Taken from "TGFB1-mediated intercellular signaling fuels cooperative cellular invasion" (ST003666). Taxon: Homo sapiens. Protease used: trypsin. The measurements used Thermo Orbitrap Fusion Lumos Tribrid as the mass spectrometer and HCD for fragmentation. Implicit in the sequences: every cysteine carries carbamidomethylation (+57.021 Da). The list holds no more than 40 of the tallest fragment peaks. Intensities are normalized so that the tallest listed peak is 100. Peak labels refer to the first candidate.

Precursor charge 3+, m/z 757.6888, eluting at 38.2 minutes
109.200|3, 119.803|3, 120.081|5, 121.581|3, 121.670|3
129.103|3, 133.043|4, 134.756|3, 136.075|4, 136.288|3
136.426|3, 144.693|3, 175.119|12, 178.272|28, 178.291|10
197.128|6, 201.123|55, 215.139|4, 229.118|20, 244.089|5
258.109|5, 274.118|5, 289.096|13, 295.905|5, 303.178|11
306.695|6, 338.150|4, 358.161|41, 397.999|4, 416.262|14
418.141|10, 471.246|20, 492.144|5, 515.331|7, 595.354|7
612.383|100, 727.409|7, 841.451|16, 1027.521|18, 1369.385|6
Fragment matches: {"175.119": "y1", "303.178": "y2", "416.262": "y3", "515.331": "y4", "612.383": "y5", "306.695": "y5^2", "727.409": "y6", "841.451": "y7", "1027.521": "y9", "229.118": "b2", "358.161": "b3", "471.246": "b4", "595.354": "y5-NH3", "201.123": "a2", "197.128": "int(PV)", "258.109": "int(QE)", "289.096": "int(CQ)", "418.141": "int(CQE)", "133.043": "imm. C(cam)"}
Ranked matches: {"N(deam)IELICQENEGENDPVLQR": "98%"}
PTMs: deamidation on N1
Molecular formula: C93H151N27O37S
Calculated monoisotopic mass: 2270.0485 Da
Bond coverage: 11 of 18
Protein match: Microtubule-associated protein RP/EB family member 1 (MAPRE1, Q15691)
Location: 223-241
Protein's organism: Homo sapiens
Measured neutral mass: 2270.045 Da
Stretches of unproven order: N1-I2, I5-E10, G11-E12